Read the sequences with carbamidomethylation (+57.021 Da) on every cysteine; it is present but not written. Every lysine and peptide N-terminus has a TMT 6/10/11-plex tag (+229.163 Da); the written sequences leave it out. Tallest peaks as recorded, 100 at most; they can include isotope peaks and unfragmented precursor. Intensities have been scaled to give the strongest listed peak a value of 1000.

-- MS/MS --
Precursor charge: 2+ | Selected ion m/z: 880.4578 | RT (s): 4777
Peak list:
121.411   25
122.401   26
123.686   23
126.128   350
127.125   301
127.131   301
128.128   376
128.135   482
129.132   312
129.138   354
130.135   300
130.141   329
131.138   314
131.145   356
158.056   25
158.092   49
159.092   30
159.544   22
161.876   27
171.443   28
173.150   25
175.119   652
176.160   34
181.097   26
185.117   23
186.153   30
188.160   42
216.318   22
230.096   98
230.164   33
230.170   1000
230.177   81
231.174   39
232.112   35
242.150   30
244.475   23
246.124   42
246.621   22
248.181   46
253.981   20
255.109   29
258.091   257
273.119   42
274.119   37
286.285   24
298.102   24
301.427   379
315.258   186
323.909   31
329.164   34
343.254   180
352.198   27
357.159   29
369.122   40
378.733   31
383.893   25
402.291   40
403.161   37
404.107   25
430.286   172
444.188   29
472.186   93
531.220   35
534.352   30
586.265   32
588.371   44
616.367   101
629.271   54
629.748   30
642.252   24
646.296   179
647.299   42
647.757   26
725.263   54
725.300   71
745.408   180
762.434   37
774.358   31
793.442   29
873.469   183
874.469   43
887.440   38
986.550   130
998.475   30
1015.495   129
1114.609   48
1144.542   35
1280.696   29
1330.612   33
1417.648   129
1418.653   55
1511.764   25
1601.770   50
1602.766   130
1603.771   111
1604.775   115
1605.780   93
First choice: LSWEQLQPCVDR
Match probability: 99%
Molecular formula: C74[13C]4H123N20[15N]O23S; Intensity explained: 79%; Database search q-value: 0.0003; Stretches of unproven order: P8-D11
Peak assignments: 175.119 = y1; 646.296 = y5; 774.358 = y6; 887.440 = y7; 1015.495 = y8; 1144.542 = y9; 1330.612 = y10; 1417.648 = y11; 343.254 = b1; 430.286 = b2; 616.367 = b3; 745.408 = b4; 873.469 = b5; 986.550 = b6; 1114.609 = b7; 158.092 = y1-NH3; 273.119 = y2-NH3; 629.271 = y5-NH3; 998.475 = y8-NH3; 315.258 = a1; 402.291 = a2; 588.371 = a3; 230.096 = PC-CO internal; 242.150 = QL internal; 246.124 = SW-CO internal; 258.091 = PC internal; 274.119 = SW internal; 357.159 = PCV internal; 403.161 = SWE internal; 444.188 = WEQ internal; 472.186 = PCVD internal; 531.220 = SWEQ internal; 159.092 = immonium W; 230.170 = tag ion; 126.128 = tag reporter; 127.125 = tag reporter; 127.131 = tag reporter; 128.128 = tag reporter; 128.135 = tag reporter; 129.132 = tag reporter; 129.138 = tag reporter; 130.135 = tag reporter; 130.141 = tag reporter; 131.138 = tag reporter; 131.145 = tag reporter; 231.174 = tag ion+i; 647.299 = y5+i; 874.469 = b5+i; 1418.653 = y11+i

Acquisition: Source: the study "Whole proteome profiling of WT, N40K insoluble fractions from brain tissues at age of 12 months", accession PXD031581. Biological source: Mus musculus. Experimental condition: run type: fraction series; material: hippocampus; time: 12 months of age; extract: RIPA-insoluble fraction (8 M urea, 2% SDS); tmt mix: wild type and N40K transgenic; fraction: 15. Proteins were subjected to digestion with trypsin. Data were collected with HCD fragmentation on Q Exactive HF.